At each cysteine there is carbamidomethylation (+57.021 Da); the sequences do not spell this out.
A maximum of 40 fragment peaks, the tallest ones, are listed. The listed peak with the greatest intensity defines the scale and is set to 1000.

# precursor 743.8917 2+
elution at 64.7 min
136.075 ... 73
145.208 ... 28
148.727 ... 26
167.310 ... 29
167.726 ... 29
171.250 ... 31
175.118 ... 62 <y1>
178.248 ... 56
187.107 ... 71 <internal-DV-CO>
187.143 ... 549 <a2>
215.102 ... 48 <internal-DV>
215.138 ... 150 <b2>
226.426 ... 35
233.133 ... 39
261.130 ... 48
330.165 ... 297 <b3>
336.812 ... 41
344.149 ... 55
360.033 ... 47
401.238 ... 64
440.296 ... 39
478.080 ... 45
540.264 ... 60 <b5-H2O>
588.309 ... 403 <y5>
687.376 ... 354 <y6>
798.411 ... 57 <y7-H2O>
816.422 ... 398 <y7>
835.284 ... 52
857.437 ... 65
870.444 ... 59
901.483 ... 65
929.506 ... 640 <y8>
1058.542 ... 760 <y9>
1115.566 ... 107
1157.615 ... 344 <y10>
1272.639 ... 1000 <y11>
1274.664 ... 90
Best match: TIDVELEVGEQVR
Match confidence: almost certain, 99%
Formula: C63H107N17O24 | Calculated monoisotopic mass: 1485.7675 Da | Residues whose order the peaks leave open: T1-I2, G9-V12

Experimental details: Sample organism: Staphylococcus aureus. For digestion, trypsin was used. Instrument for these spectra: Orbitrap Fusion Lumos.